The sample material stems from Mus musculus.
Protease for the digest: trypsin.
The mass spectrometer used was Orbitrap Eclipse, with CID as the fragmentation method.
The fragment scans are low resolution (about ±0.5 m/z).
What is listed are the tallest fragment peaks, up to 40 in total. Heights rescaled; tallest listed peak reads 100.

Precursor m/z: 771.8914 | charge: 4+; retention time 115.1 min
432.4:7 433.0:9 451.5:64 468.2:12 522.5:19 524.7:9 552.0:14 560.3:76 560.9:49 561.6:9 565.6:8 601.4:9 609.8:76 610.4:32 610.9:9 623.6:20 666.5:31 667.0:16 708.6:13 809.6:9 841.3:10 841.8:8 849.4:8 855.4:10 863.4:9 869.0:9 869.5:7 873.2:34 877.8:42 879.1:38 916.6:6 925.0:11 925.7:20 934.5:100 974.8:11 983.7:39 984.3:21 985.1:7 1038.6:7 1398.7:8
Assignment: [+304.2071]-AEGSDVANAVLDGAD[-18.0106]C[+57.0215]IMLSGETAK[+304.2071] - 0.15 or [+304.2071]-AEGSDVANAVLD[-18.0106]GADC[+57.0215]IMLSGETAK[+304.2071] - 0.15 or [+304.2071]-AEGSDVANAVLDGADC[+57.0215]IMLS[-18.0106]GETAK[+304.2071] - 0.10
The site of the modification is ambiguous.
Precursor neutral mass: 3083.536 Da
Assignments for the leading candidate: b6^2 at 432.4, y1 at 451.5, y2 at 522.5, y3 at 623.6, b11^2 at 666.5, y5 at 809.6, b6 at 863.4, y14^2 at 877.8, y15-H2O^2 at 925.0, y16-H2O^2 at 974.8, y16^2 at 983.7, b18^2 at 1038.6